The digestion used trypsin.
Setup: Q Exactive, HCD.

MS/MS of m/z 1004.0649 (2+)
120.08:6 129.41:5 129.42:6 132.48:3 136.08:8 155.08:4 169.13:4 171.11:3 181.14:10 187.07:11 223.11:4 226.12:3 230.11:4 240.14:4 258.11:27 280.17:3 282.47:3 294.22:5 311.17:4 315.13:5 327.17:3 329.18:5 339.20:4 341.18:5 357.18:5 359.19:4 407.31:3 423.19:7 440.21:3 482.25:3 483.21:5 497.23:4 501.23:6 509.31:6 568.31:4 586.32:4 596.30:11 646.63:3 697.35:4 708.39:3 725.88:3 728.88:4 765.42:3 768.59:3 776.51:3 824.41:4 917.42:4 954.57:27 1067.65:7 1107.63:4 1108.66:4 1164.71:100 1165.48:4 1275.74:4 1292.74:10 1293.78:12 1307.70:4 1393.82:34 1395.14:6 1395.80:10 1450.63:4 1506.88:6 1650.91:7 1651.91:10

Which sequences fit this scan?
GEAVGSITQPLPSSYLIIR(+6)
Est. probability: 0.99

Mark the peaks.
imm Y 136.08
internal-AV 171.11
y1 181.14
b2 187.07
internal-QP 226.12
a3 230.11
b3 258.11
y2 294.22
internal-TQP 327.17
a4 329.18
internal-QPL 339.20
b4 357.18
internal-GSIT 359.19
y3 407.31
b6-H2O 483.21
b6 501.23
b7-H2O 596.30
b8-H2O 697.35
y8 954.57
y9 1067.65
y10 1164.71
y11-NH3 1275.74
y12 1393.82
y13 1506.88